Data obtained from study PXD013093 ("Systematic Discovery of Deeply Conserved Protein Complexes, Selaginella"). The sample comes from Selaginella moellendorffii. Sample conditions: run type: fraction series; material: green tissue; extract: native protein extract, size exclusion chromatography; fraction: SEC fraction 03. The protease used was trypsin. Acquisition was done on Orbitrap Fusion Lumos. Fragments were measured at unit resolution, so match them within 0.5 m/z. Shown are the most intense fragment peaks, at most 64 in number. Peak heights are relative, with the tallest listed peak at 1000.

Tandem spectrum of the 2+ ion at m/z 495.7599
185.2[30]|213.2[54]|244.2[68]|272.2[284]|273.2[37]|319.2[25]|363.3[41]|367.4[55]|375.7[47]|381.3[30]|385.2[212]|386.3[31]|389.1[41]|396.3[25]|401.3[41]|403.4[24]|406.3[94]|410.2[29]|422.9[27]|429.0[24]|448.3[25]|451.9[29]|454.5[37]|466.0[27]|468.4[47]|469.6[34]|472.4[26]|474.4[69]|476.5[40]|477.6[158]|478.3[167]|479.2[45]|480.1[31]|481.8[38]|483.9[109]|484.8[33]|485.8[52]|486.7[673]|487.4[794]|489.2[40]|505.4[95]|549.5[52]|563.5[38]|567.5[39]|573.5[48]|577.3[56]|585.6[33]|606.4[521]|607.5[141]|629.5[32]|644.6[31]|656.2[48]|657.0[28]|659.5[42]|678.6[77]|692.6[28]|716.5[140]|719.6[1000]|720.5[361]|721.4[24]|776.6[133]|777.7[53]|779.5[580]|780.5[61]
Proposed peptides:
1. DGVITVSDGK | firm, 99%
PTMs: none
Theoretical neutral mass: 989.5029 Da
Matched intensity: 49%
Measured neutral mass: 989.505 Da
Identified fragments:
185.2[30] [unassigned]|213.2[54] [unassigned]|244.2[68] [unassigned]|272.2[284] [b(3)]|273.2[37] [unassigned]|319.2[25] [y(3)]|363.3[41] [unassigned]|367.4[55] [b(4)-H2O]|375.7[47] [unassigned]|381.3[30] [unassigned]|385.2[212] [b(4)]|386.3[31] [b(4) iso1]|389.1[41] [unassigned]|396.3[25] [unassigned]|401.3[41] [unassigned]|403.4[24] [unassigned]|406.3[94] [y(4)]|410.2[29] [unassigned]|422.9[27] [unassigned]|429.0[24] [unassigned]|448.3[25] [unassigned]|451.9[29] [unassigned]|454.5[37] [unassigned]|466.0[27] [unassigned]|468.4[47] [b(5)-H2O]|469.6[34] [unassigned]|472.4[26] [unassigned]|474.4[69] [unassigned]|476.5[40] [unassigned]|477.6[158] [unassigned]|478.3[167] [unassigned]|479.2[45] [unassigned]|480.1[31] [unassigned]|481.8[38] [unassigned]|483.9[109] [unassigned]|484.8[33] [unassigned]|485.8[52] [unassigned]|486.7[673] [precursor-H2O 2+]|487.4[794] [unassigned]|489.2[40] [unassigned]|505.4[95] [y(5)]|549.5[52] [unassigned]|563.5[38] [unassigned]|567.5[39] [b(6)-H2O]|573.5[48] [unassigned]|577.3[56] [unassigned]|585.6[33] [unassigned]|606.4[521] [y(6)]|607.5[141] [y(6) iso1]|629.5[32] [unassigned]|644.6[31] [unassigned]|656.2[48] [unassigned]|657.0[28] [unassigned]|659.5[42] [unassigned]|678.6[77] [unassigned]|692.6[28] [unassigned]|716.5[140] [unassigned]|719.6[1000] [y(7)]|720.5[361] [y(7) iso1]|721.4[24] [unassigned]|776.6[133] [unassigned]|777.7[53] [unassigned]|779.5[580] [unassigned]|780.5[61] [unassigned]